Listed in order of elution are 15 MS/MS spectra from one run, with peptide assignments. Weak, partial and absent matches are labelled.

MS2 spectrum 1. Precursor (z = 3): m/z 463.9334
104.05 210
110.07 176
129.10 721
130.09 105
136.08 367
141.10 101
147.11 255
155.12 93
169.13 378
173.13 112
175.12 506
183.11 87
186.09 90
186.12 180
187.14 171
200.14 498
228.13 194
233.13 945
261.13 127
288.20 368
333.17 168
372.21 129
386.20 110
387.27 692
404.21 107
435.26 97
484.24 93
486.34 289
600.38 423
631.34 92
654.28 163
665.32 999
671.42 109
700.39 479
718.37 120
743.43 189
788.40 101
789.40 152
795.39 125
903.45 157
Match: KSSTLGGSANVVIR at M+1, 99%
Calculated monoisotopic mass: 1387.7783 Da | Bond coverage: 8 of 13 | Precursor neutral mass: 1388.778 Da (M+1 peak)
Fragment ions:
| m/z | ion |
|---|---|
| 175.12 | y1 |
| 228.13 | internal-LGG |
| 288.20 | y2 |
| 386.20 | b4-18 |
| 387.27 | y3 |
| 404.21 | b4 |
| 486.34 | y4 |
| 600.38 | y5 |
| 631.34 | b7 |
| 671.42 | y6 |
| 718.37 | b8 |
| 789.40 | b9 |
| 903.45 | b10 |

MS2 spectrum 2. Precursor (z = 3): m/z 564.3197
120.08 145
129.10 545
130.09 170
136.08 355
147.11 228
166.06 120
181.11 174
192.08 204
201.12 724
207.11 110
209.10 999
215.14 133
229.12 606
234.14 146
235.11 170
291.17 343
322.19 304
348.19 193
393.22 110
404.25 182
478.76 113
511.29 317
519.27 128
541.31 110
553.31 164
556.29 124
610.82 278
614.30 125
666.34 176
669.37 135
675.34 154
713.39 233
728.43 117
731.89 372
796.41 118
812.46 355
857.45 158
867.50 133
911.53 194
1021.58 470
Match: AHIAYIPNGHIVGLSK at M+1, 99%
Calculated monoisotopic mass: 1688.9362 Da | Bond coverage: 8 of 15 | Precursor neutral mass: 1689.937 Da (M+1 peak)
Fragment ions:
| m/z | ion |
|---|---|
| 129.10 | y1-18 |
| 130.09 | y1-17 |
| 136.08 | imm. Y |
| 147.11 | y1 |
| 181.11 | a2 |
| 209.10 | b2 |
| 234.14 | y2 |
| 322.19 | b3 |
| 348.19 | internal-IAY |
| 393.22 | b4 |
| 404.25 | y4 |
| 511.29 | y10(2+) |
| 519.27 | internal-PNGHI |
| 556.29 | b5 |
| 669.37 | b6 |
| 1021.58 | y10 |

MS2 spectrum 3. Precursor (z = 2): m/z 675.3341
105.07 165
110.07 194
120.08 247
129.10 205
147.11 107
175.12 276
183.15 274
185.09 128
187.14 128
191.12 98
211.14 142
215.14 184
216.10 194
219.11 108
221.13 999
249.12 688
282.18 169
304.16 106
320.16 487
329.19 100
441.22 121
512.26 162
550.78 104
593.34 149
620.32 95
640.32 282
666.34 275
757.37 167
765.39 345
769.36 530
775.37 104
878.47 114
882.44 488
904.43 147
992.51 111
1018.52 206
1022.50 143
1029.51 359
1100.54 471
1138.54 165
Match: TFAFLEQAHER at M+1, 99%
Calculated monoisotopic mass: 1347.6571 Da | Bond coverage: 9 of 10 | Precursor neutral mass: 1348.654 Da (M+1 peak)
Fragment ions:
| m/z | ion |
|---|---|
| 110.07 | imm. H |
| 120.08 | imm. F |
| 175.12 | y1 |
| 191.12 | internal-FA-28 |
| 219.11 | internal-FA |
| 221.13 | a2 |
| 249.12 | b2 |
| 304.16 | y2 |
| 320.16 | b3 |
| 441.22 | y3 |
| 512.26 | y4 |
| 550.78 | y9(2+) |
| 640.32 | y5 |
| 769.36 | y6 |
| 882.44 | y7 |
| 1029.51 | y8 |
| 1100.54 | y9 |

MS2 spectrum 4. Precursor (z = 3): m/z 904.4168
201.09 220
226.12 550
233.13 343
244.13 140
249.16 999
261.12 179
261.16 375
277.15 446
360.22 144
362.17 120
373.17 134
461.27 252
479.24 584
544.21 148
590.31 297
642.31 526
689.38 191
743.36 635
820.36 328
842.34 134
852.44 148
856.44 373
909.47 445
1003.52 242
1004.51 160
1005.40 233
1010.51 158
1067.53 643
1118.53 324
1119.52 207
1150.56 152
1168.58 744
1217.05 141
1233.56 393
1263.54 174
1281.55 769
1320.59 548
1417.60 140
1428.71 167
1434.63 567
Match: YLYGEGHPYSNPYTGTGYVETVNK at M+2, 98%
Calculated monoisotopic mass: 2708.2395 Da | Bond coverage: 13 of 23 | Precursor neutral mass: 2710.229 Da (M+2 peak)
Fragment ions:
| m/z | ion |
|---|---|
| 233.13 | internal-PY-28 |
| 244.13 | y2-17 |
| 249.16 | a2 |
| 261.12 | internal-PY |
| 261.16 | y2 |
| 277.15 | b2 |
| 360.22 | y3 |
| 362.17 | internal-PYT |
| 461.27 | y4 |
| 590.31 | y5 |
| 689.38 | y6 |
| 820.36 | b7 |
| 852.44 | y7 |
| 909.47 | y8 |
| 1010.51 | y9 |
| 1067.53 | y10 |
| 1168.58 | y11 |
| 1217.05 | y22(2+) |
| 1263.54 | b11-18 |
| 1281.55 | b11 |
| 1428.71 | y13 |

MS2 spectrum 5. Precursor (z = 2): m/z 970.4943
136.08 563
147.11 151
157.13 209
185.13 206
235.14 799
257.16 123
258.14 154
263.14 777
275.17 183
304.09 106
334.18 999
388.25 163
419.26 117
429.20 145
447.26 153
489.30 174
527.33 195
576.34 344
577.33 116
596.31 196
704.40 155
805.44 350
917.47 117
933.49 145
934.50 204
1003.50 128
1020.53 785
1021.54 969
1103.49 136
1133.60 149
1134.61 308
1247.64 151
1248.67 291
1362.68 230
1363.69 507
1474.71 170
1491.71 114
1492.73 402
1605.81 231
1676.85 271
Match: YVALEDNLSQTQSTLQK at M+2, 85%; alternatively YVALEDN[Deamidated]LSQTQSTLQK at M+1, 15%
Calculated monoisotopic mass: 1936.9742 Da | Bond coverage: 15 of 16 | Precursor neutral mass: 1938.974 Da (M+2 peak)
Fragment ions for the leading candidate:
| m/z | ion |
|---|---|
| 136.08 | imm. Y |
| 147.11 | y1 |
| 157.13 | internal-AL-28 |
| 185.13 | internal-AL |
| 235.14 | a2 |
| 257.16 | y2-18 |
| 258.14 | y2-17 |
| 263.14 | b2 |
| 275.17 | y2 |
| 334.18 | b3 |
| 388.25 | y3 |
| 419.26 | a4 |
| 429.20 | internal-ALED |
| 447.26 | b4 |
| 489.30 | y4 |
| 576.34 | y5 |
| 704.40 | y6 |
| 805.44 | y7 |
| 933.49 | y8 |
| 934.50 | y8 isotope |
| 1003.50 | y9-17 |
| 1020.53 | y9 |
| 1021.54 | y9 isotope |
| 1133.60 | y10 |
| 1134.61 | y10 isotope |
| 1247.64 | y11 |
| 1362.68 | y12 |
| 1363.69 | y12 isotope |
| 1474.71 | y13-17 |
| 1491.71 | y13 |

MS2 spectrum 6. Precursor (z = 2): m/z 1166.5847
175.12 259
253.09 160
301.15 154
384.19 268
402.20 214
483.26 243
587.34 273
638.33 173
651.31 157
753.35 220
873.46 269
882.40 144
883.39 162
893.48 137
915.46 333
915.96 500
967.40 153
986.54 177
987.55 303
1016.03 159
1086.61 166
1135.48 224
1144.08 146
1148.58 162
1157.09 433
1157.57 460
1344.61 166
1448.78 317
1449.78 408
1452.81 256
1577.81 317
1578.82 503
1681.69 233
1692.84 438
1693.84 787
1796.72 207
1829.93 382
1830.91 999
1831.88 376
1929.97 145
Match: TAQTVHDEGGTFVLTNAPIAMR at M+3, 55%; alternatively TAQTVHDEGGTFVLTN[Deamidated]APIAMR at M+2, 30%
Precursor neutral mass: 2331.155 Da (M+3 peak)
Fragment ions for the leading candidate:
| m/z | ion |
|---|---|
| 175.12 | y1 |
| 301.15 | b3 |
| 384.19 | b4-18 |
| 402.20 | b4 |
| 483.26 | b5-18 |
| 587.34 | y5 |
| 638.33 | b6 |
| 753.35 | b7 |
| 873.46 | y8 |
| 882.40 | b8 |
| 986.54 | y9 |
| 987.55 | y9 isotope |

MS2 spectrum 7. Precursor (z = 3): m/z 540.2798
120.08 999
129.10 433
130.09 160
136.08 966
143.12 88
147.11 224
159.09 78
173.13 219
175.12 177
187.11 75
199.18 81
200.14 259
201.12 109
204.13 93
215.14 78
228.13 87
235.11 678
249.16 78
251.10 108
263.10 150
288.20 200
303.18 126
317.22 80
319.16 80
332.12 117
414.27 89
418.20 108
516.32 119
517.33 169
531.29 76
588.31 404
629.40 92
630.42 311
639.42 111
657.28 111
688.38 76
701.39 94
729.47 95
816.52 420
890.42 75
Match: NPTTQDLFIGLDAGR at M+1, 99%
Calculated monoisotopic mass: 1616.8158 Da | Bond coverage: 7 of 14 | Precursor neutral mass: 1617.818 Da (M+1 peak)
Fragment ions:
| m/z | ion |
|---|---|
| 120.08 | imm. F |
| 175.12 | y1 |
| 303.18 | y3 |
| 418.20 | y4 |
| 531.29 | y5 |
| 588.31 | y6 |
| 657.28 | b6 |
| 701.39 | y7 |

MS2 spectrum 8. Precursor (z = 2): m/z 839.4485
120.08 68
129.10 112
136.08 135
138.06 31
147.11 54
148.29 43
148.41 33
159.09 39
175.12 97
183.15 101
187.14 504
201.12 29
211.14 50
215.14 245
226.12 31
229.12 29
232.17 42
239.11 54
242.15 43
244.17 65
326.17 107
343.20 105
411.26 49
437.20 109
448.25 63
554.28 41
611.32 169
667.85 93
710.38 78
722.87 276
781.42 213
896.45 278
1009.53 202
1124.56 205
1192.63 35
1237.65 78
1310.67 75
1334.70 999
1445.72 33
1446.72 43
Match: TLQPLDIDAVYSSVR at M+1, 99%
Calculated monoisotopic mass: 1675.8781 Da | Bond coverage: 11 of 14 | Precursor neutral mass: 1676.882 Da (M+1 peak)
Fragment ions:
| m/z | ion |
|---|---|
| 136.08 | imm. Y |
| 175.12 | y1 |
| 183.15 | internal-PL-28 |
| 187.14 | a2 |
| 201.12 | internal-LD-28 |
| 211.14 | internal-PL |
| 215.14 | b2 |
| 226.12 | internal-QP |
| 229.12 | internal-LD |
| 242.15 | internal-LQ |
| 326.17 | b3-17 |
| 343.20 | b3 |
| 437.20 | internal-VYSS |
| 448.25 | y4 |
| 554.28 | internal-PLDID |
| 611.32 | y5 |
| 667.85 | y12(2+) |
| 710.38 | y6 |
| 722.87 | y13-18(2+) |
| 781.42 | y7 |
| 896.45 | y8 |
| 1009.53 | y9 |
| 1124.56 | y10 |
| 1237.65 | y11 |
| 1334.70 | y12 |
| 1445.72 | y13-17 |
| 1446.72 | y13-17 isotope |

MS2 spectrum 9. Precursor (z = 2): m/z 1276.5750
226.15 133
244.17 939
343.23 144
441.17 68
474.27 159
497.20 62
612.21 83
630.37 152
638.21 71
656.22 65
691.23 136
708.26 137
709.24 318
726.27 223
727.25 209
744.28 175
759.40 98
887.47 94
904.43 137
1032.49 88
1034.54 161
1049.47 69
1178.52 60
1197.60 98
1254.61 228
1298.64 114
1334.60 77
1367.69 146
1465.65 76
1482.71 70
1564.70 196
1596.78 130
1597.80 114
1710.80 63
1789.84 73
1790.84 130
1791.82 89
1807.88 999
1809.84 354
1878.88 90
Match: DNSDGPSAPNGGDLGYFQEGVMVPK at M+1, 99%
Calculated monoisotopic mass: 2550.1333 Da | Bond coverage: 15 of 24 | Precursor neutral mass: 2551.135 Da (M+1 peak)
Fragment ions:
| m/z | ion |
|---|---|
| 226.15 | y2-18 |
| 244.17 | y2 |
| 343.23 | y3 |
| 441.17 | internal-PNGGD |
| 474.27 | y4 |
| 630.37 | y6 |
| 656.22 | b7-17 |
| 726.27 | b8-18 |
| 727.25 | b8-17 |
| 744.28 | b8 |
| 759.40 | y7 |
| 887.47 | y8 |
| 904.43 | y17(2+) |
| 1034.54 | y9 |
| 1197.60 | y10 |
| 1254.61 | y11 |
| 1367.69 | y12 |
| 1482.71 | y13 |
| 1596.78 | y15 |
| 1710.80 | y16 |
| 1789.84 | y17-18 |
| 1790.84 | y17-17 |
| 1807.88 | y17 |
| 1878.88 | y18 |

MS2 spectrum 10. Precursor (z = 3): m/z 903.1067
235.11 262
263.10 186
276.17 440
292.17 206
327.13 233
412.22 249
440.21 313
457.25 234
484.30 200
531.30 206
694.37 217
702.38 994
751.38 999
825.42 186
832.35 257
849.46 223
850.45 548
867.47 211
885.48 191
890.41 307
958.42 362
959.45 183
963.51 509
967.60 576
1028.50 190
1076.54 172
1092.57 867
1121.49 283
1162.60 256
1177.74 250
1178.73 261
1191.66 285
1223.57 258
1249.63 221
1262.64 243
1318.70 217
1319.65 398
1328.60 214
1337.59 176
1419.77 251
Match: DFYKYDPVADNWVELVGYGGNKR at M+2, 90%
Calculated monoisotopic mass: 2704.2922 Da | Bond coverage: 10 of 22 | Precursor neutral mass: 2706.298 Da (M+2 peak)
Fragment ions:
| m/z | ion |
|---|---|
| 235.11 | a2 |
| 263.10 | b2 |
| 457.25 | y4-17 |
| 531.30 | y5 |
| 694.37 | y6 |
| 751.38 | y7 |
| 832.35 | b6 |
| 850.45 | y8 |
| 1076.54 | y19(2+) |
| 1092.57 | y10 |
| 1191.66 | y11 |
| 1328.60 | b11 |

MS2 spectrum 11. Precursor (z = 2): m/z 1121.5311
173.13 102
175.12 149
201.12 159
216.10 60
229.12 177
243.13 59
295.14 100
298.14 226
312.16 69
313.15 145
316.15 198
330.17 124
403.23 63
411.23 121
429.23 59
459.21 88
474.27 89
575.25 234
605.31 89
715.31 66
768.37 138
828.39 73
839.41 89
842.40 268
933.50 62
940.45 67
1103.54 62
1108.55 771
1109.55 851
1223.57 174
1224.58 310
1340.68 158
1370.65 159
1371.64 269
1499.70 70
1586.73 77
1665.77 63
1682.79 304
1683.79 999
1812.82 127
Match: VESIEPSQ[Deamidated]FDPATAYMALDR at M+1, 90%
Calculated monoisotopic mass: 2240.0307 Da | Bond coverage: 16 of 19 | Precursor neutral mass: 2241.048 Da (M+1 peak)
Fragment ions:
| m/z | ion |
|---|---|
| 175.12 | y1 |
| 201.12 | a2 |
| 229.12 | b2 |
| 243.13 | internal-IE |
| 298.14 | b3-18 |
| 312.16 | internal-ESI-18 |
| 316.15 | b3 |
| 330.17 | internal-ESI |
| 403.23 | y3 |
| 411.23 | b4-18 |
| 429.23 | b4 |
| 459.21 | internal-ESIE |
| 474.27 | y4 |
| 605.31 | y5 |
| 768.37 | y6 |
| 839.41 | y7 |
| 842.40 | y15(2+) |
| 940.45 | y8 |
| 1108.55 | y10 |
| 1109.55 | y10 isotope |
| 1223.57 | y11 |
| 1224.58 | y11 isotope |
| 1370.65 | y12 |
| 1371.64 | y12 isotope |
| 1499.70 | y13 |
| 1586.73 | y14 |
| 1665.77 | y15-18 |
| 1683.79 | y15 |
| 1812.82 | y16 |

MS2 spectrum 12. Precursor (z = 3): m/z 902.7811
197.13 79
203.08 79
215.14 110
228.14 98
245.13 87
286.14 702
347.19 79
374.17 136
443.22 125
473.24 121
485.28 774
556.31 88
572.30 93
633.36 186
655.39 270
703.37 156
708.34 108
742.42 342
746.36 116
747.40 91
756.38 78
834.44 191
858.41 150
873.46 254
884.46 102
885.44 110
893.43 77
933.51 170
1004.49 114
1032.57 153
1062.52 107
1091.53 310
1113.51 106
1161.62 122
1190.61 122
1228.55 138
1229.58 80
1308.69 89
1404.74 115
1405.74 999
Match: LNKETVSEDNVADVVSMMSGIPVNR at M+2, 90%
Calculated monoisotopic mass: 2703.3208 Da | Bond coverage: 9 of 24 | Precursor neutral mass: 2705.321 Da (M+2 peak)
Fragment ions:
| m/z | ion |
|---|---|
| 228.14 | b2 |
| 286.14 | internal-VAD |
| 485.28 | y4 |
| 655.39 | y6 |
| 708.34 | b13(2+) |
| 742.42 | y7 |
| 873.46 | y8 |
| 893.43 | y17-18(2+) |
| 1004.49 | y9 |
| 1091.53 | y10 |
| 1113.51 | b10-17 |
| 1190.61 | y11 |

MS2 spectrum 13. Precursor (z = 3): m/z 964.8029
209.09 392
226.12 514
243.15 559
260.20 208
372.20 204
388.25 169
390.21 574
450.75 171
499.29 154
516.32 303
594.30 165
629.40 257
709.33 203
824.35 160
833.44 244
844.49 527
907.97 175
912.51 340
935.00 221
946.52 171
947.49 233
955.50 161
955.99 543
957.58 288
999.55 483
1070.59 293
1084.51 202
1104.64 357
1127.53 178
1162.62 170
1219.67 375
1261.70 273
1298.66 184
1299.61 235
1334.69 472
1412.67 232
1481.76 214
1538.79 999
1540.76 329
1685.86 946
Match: DATGSVTAVTAEDFN[Deamidated]GGNIASPEQLIQGK at M+1, 50%; alternatively DATGSVTAVTAEDFNGGN[Deamidated]IASPEQLIQGK at M+1, 10%; alternatively none of these, 40%
Precursor neutral mass: 2891.387 Da (M+1 peak)
Fragment ions for the leading candidate:
| m/z | ion |
|---|---|
| 912.51 | y8 |
| 999.55 | y9 |
| 1070.59 | y10 |

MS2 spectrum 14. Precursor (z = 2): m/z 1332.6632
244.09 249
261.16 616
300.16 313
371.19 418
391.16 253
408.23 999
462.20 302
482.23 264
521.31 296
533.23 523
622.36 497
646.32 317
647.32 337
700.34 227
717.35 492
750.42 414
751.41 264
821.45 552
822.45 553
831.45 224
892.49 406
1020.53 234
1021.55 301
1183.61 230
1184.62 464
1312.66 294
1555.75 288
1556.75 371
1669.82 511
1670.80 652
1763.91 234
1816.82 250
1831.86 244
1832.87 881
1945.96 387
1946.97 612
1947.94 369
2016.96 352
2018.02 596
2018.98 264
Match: AFQDALALYNNEQ[Deamidated]YQAAQTIFNK at M+2, 60%; alternatively AFQDALALYNN[Deamidated]EQYQAAQTIFNK at M+2, 20%; alternatively none of these, 20%
Precursor neutral mass: 2663.312 Da (M+2 peak)
Fragment ions for the leading candidate:
| m/z | ion |
|---|---|
| 244.09 | internal-QD |
| 261.16 | y2 |
| 300.16 | internal-DAL |
| 371.19 | internal-DALA |
| 391.16 | internal-FQD |
| 408.23 | y3 |
| 462.20 | b4 |
| 521.31 | y4 |
| 533.23 | b5 |
| 622.36 | y5 |
| 646.32 | b6 |
| 647.32 | b6 isotope |
| 700.34 | b7-17 |
| 717.35 | b7 |
| 750.42 | y6 |
| 821.45 | y7 |
| 822.45 | y7 isotope |
| 892.49 | y8 |
| 1020.53 | y9 |
| 1183.61 | y10 |
| 1312.66 | y11 |
| 1555.75 | y13 |
| 1556.75 | y13 isotope |
| 1832.87 | y15 |
| 1945.96 | y16 |
| 1946.97 | y16 isotope |
| 2016.96 | y17 |

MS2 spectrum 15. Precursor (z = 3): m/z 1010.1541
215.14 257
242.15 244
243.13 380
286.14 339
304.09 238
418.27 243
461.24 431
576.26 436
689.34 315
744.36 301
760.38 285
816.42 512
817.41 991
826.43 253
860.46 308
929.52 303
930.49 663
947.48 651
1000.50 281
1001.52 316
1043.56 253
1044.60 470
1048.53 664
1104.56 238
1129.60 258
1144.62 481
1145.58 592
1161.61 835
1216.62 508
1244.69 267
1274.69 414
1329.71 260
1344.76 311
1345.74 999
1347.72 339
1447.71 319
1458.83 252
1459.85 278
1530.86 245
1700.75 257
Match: ELLSFYEYDGDNGPVIAGSALGALN[Deamidated]GEQK, 90%
Calculated monoisotopic mass: 3027.4349 Da | Bond coverage: 11 of 28 | Precursor neutral mass: 3027.440 Da
Fragment ions:
| m/z | ion |
|---|---|
| 215.14 | a2 |
| 242.15 | internal-IAG |
| 243.13 | b2 |
| 286.14 | internal-LN[Deamidated]G |
| 461.24 | y4 |
| 576.26 | y5 |
| 689.34 | y6 |
| 760.38 | y7 |
| 817.41 | y8 |
| 930.49 | y9 |
| 1001.52 | y10 |
| 1145.58 | y12 |
| 1216.62 | y13 |
| 1329.71 | y14 |

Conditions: This one is from Maribacter sp. MAR_2009_72. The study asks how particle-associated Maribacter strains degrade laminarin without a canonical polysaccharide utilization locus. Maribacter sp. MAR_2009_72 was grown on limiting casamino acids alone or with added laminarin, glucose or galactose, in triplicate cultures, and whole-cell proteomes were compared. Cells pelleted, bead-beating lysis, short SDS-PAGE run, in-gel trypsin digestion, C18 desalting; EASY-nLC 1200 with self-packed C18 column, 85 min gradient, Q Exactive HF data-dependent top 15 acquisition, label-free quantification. Experimental condition: strain: MAR_2009_72 (DSM 29384); material: cells; medium: HaHa_100V with 0.3 g/L casamino acids; treatment: galactose; dose: 2 g/L; time: harvest at OD600 0.25. Enzyme used for proteolysis: trypsin. Fragmentation by HCD; spectra measured on Q Exactive HF.